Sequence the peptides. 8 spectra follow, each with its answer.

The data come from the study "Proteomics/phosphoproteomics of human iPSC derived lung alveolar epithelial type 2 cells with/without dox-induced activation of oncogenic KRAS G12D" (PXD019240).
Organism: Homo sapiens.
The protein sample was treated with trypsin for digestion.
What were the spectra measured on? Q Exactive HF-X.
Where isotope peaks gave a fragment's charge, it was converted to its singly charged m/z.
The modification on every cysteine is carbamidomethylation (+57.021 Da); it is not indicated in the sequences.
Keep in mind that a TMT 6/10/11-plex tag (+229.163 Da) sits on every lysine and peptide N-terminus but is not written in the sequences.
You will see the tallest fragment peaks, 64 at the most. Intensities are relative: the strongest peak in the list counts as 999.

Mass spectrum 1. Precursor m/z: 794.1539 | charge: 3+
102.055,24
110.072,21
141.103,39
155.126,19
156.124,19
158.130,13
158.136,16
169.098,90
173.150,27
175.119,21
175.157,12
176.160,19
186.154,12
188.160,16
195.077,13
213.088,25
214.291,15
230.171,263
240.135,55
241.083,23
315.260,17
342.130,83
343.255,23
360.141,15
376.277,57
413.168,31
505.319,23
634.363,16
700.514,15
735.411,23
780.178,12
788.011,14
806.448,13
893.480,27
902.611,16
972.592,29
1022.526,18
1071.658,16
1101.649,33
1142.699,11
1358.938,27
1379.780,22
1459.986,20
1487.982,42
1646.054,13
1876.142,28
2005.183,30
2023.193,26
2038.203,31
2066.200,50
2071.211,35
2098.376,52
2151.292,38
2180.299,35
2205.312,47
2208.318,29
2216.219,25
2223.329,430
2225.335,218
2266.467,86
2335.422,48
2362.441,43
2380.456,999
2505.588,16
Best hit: IKTTVKESATEEK
Estimated confidence: 90%
Alternatives: -
Calculated mass: 2379.4396 Da; Share of listed intensity explained: 49%; Precursor neutral mass: 2379.440 Da; Stretches of unproven order: none
Interpreted peaks: 376.277 y1, 505.319 y2, 634.363 y3, 735.411 y4, 806.448 y5, 893.480 y6, 1022.526 y7, 1379.780 y8, 2038.203 y12, 343.255 b1, 700.514 b2, 902.611 b4, 1358.938 b6, 1487.982 b7, 788.011 b8++, 1646.054 b9, 1876.142 b11, 2005.183 b12, 315.260 a1, 1459.986 a7, 2380.456 precursor, 102.055 immonium E, 230.171 cleaved tag

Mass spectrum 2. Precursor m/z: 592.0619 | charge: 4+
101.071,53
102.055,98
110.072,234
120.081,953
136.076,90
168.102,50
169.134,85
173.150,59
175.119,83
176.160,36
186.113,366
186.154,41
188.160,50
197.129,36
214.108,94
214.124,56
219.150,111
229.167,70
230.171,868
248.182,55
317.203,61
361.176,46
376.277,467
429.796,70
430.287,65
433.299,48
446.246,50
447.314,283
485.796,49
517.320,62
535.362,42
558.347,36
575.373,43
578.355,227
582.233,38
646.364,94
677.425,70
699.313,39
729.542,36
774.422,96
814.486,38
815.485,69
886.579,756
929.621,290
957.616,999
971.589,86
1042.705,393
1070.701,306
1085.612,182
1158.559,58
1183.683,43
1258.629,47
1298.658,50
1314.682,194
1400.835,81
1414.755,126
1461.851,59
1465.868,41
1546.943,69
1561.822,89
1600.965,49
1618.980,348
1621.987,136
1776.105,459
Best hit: SLSEQPVMDTATATEQAK
Estimated confidence: 90%
Alternatives: -
Calculated mass: 2364.2248 Da; Share of listed intensity explained: 21%; Precursor neutral mass: 2364.218 Da; Stretches of unproven order: P6-E15
Interpreted peaks: 376.277 y1, 447.314 y2, 575.373 y3, 317.203 b1, 430.287 b2, 517.320 b3, 646.364 b4, 774.422 b5, 558.347 y3-NH3, 101.071 immonium Q, 102.055 immonium E, 230.171 cleaved tag

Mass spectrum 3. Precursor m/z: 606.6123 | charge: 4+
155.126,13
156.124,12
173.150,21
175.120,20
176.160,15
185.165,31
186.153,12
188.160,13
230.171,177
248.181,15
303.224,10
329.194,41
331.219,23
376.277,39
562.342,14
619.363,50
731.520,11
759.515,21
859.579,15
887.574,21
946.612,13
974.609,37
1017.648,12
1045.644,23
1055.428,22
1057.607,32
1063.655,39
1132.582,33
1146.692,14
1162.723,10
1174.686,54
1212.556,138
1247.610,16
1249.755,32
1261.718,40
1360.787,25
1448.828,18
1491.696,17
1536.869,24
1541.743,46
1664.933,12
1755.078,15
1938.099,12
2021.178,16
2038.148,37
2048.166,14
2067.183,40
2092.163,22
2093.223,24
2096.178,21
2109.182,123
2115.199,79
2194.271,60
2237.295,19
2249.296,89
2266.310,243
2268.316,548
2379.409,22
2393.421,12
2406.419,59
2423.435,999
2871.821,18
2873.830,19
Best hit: TAKQSAESVSKGGEK
Estimated confidence: 90%
Alternatives: -
Calculated mass: 2422.4203 Da; Share of listed intensity explained: 47%; Precursor neutral mass: 2422.420 Da; Stretches of unproven order: A2-K3, S10-K11, G13-E14
Interpreted peaks: 376.277 y1, 562.342 y3, 619.363 y4, 1063.655 y6, 1162.723 y7, 1249.755 y8, 1536.869 y11, 1664.933 y12, 2093.223 y14, 331.219 b1, 759.515 b3, 887.574 b4, 974.609 b5, 1045.644 b6, 1174.686 b7, 1261.718 b8, 1360.787 b9, 2048.166 b14, 303.224 a1, 731.520 a3, 859.579 a4, 946.612 a5, 1017.648 a6, 1146.692 a7, 2423.435 precursor, 230.171 cleaved tag

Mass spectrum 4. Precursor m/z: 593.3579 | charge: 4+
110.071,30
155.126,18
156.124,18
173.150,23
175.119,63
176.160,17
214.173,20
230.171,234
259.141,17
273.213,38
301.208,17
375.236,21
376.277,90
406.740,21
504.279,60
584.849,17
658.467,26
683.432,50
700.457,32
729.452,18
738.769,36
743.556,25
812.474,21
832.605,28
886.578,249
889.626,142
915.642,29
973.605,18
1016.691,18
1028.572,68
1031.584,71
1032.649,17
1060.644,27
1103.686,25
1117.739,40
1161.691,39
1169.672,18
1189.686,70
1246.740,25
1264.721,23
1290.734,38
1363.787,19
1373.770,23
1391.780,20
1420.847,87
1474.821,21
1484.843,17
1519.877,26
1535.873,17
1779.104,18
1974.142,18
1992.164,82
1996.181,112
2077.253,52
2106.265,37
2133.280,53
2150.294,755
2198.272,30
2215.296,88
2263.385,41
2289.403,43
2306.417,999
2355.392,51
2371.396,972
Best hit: AKLDSSETTM(ox)VKK
Estimated confidence: 90%
Alternatives: -
Calculated mass: 2369.4011 Da; Share of listed intensity explained: 22%; Precursor neutral mass: 2369.402 Da; Stretches of unproven order: L3-D4, V11-K12
Interpreted peaks: 376.277 y1, 832.605 y3, 1484.843 y9, 301.208 b1, 658.467 b2, 886.578 b4, 973.605 b5, 1060.644 b6, 1189.686 b7, 1290.734 b8, 1391.780 b9, 915.642 y4-CH4SO, 1016.691 y5-CH4SO, 1117.739 y6-CH4SO, 1420.847 y9-CH4SO, 1535.873 y10-CH4SO, 1373.770 b9-H2O, 1474.821 b10-CH4SO, 273.213 a1, 743.556 a3, 1032.649 a6, 1161.691 a7, 1363.787 a9, 230.171 cleaved tag

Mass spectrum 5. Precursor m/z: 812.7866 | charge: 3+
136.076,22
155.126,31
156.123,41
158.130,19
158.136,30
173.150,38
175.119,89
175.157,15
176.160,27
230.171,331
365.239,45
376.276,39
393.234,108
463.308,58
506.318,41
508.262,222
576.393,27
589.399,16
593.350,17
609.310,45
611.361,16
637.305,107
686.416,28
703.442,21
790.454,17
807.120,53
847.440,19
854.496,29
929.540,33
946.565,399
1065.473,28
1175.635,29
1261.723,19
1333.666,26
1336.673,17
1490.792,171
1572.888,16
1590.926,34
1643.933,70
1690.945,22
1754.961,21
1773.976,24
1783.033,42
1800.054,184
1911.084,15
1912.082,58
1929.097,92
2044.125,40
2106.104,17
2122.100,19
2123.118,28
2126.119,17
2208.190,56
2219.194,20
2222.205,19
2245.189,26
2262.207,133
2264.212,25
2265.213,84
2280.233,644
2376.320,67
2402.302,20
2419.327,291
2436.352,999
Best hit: YDEPLGKNDGSVNGKR
Estimated confidence: 99%
Alternatives: -
Calculated mass: 2435.3377 Da; Share of listed intensity explained: 60%; Precursor neutral mass: 2435.338 Da; Stretches of unproven order: P4-L5, G6-K7, N8-D9, G10-V12, G14-K15
Interpreted peaks: 175.119 y1, 589.399 y3, 703.442 y4, 946.565 y7, 1175.635 y9, 1800.054 y13, 1929.097 y14, 2044.125 y15, 393.234 b1, 508.262 b2, 637.305 b3, 847.440 b5, 1261.723 b7, 1490.792 b9, 686.416 y4-NH3, 929.540 y7-NH3, 1572.888 y11-NH3, 1783.033 y13-NH3, 1911.084 y14-H2O, 1912.082 y14-NH3, 365.239 a1, 609.310 a3, 807.120 precursor-NH3+++, 2436.352 precursor, 854.496 int. PLGKND, 136.076 immonium Y, 230.171 cleaved tag

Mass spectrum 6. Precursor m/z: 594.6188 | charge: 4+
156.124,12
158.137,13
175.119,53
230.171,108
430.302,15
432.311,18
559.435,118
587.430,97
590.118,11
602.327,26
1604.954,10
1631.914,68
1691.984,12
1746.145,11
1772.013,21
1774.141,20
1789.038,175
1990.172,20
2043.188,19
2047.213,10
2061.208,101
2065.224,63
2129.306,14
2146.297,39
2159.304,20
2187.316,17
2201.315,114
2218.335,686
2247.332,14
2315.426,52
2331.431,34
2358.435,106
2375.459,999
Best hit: KPSGGSSKKPATSAR
Estimated confidence: 90%
Alternatives: -
Calculated mass: 2374.4468 Da; Share of listed intensity explained: 54%; Precursor neutral mass: 2374.446 Da; Stretches of unproven order: G4-K9, P10-A14
Interpreted peaks: 175.119 y1, 602.327 y6, 1604.954 y12, 1691.984 y13, 1789.038 y14, 587.430 b1, 1774.141 b9, 1772.013 y14-NH3, 559.435 a1, 1746.145 a9, 590.118 precursor-H2O++++, 2375.459 precursor, 230.171 cleaved tag

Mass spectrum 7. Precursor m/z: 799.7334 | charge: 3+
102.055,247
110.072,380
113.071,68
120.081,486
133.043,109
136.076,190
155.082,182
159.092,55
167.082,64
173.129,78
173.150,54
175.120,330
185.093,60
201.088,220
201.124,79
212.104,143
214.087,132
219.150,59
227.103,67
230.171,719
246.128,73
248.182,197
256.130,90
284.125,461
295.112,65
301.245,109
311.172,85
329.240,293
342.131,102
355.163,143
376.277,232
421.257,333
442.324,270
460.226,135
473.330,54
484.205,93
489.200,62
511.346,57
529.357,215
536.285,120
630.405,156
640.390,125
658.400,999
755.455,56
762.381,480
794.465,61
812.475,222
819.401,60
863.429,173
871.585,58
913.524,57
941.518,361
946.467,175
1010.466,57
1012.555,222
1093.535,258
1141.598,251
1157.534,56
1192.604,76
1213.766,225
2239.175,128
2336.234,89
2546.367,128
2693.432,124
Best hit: VISEPGEAEVFM(ox)TPEDFVR
Estimated confidence: 99%
Alternatives: -
Calculated mass: 2396.1773 Da; Share of listed intensity explained: 74%; Precursor neutral mass: 2396.178 Da; Stretches of unproven order: P14-E15, F17-V18
Interpreted peaks: 175.120 y1, 421.257 y3, 536.285 y4, 762.381 y6, 863.429 y7, 1010.466 y8, 1157.534 y9, 329.240 b1, 442.324 b2, 529.357 b3, 658.400 b4, 755.455 b5, 812.475 b6, 941.518 b7, 1012.555 b8, 1141.598 b9, 946.467 y8-CH4SO, 1093.535 y9-CH4SO, 1192.604 y10-CH4SO, 511.346 b3-H2O, 640.390 b4-H2O, 794.465 b6-H2O, 301.245 a1, 630.405 a4, 913.524 a7, 155.082 int. PG, 173.129 int. IS-CO, 201.088 int. EA, 201.124 int. IS, 227.103 int. EP, 284.125 int. EPG, 295.112 int. FM(ox), 342.131 int. PED, 355.163 int. PGEA, 484.205 int. PGEAE, 489.200 int. PEDF, 102.055 immonium E, 120.081 immonium F, 230.171 cleaved tag

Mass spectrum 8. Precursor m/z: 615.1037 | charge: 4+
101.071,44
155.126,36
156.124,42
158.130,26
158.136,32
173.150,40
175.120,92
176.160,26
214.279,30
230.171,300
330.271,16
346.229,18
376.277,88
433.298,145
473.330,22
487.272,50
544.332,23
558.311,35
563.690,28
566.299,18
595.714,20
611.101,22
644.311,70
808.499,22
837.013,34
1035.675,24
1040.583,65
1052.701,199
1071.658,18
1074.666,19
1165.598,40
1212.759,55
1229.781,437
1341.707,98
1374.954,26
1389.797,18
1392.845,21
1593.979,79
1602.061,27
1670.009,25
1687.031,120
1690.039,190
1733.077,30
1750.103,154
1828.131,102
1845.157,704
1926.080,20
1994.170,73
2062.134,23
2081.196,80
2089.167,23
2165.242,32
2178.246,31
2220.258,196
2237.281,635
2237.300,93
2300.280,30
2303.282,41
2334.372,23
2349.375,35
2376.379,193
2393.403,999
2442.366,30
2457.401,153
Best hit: M(ox)SEDKPQDYKKR
Estimated confidence: 90%
Alternatives: -
Calculated mass: 2456.3869 Da; Share of listed intensity explained: 21%; Precursor neutral mass: 2456.386 Da; Stretches of unproven order: E3-D4, P6-D8, Y9-K11
Interpreted peaks: 175.120 y1, 1052.701 y4, 1392.845 y7, 1750.103 y8, 1994.170 y10, 2081.196 y11, 1035.675 y4-NH3, 1733.077 y8-NH3, 644.311 b4-CH4SO, 1341.707 b8-CH4SO, 2457.401 precursor, 101.071 immonium Q, 230.171 cleaved tag